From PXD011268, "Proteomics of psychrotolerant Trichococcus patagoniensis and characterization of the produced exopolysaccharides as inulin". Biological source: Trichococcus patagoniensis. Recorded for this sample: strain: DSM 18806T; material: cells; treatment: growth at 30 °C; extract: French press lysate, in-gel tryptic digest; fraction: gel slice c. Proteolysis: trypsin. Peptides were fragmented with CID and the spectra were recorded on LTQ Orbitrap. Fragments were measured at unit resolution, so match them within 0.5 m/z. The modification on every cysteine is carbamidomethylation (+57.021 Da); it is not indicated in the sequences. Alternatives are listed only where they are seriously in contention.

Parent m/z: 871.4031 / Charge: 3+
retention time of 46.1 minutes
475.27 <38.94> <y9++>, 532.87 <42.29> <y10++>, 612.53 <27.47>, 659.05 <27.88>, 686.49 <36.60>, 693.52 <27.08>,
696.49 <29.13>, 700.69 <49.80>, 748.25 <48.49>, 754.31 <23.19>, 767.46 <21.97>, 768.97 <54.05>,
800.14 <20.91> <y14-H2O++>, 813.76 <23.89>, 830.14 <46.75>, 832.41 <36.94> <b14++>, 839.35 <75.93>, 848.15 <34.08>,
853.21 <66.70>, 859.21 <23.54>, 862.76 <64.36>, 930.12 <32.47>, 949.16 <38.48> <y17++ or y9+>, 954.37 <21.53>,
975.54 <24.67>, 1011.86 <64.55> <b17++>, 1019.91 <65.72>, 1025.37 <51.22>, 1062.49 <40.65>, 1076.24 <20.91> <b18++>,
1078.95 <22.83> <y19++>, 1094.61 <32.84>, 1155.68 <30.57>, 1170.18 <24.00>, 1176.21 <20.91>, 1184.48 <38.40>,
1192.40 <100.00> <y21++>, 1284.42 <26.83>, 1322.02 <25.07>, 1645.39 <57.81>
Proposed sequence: DILDEEHGSFFEEDPVYELSGGK 0.90
Formula: C116H166N26O43
Matched intensity: 25%
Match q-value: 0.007
Source protein: Uncharacterized protein (C8U37_107110, A0A2T5ILN5)
Protein positions: 86-108
Precursor neutral mass: 2611.187 Da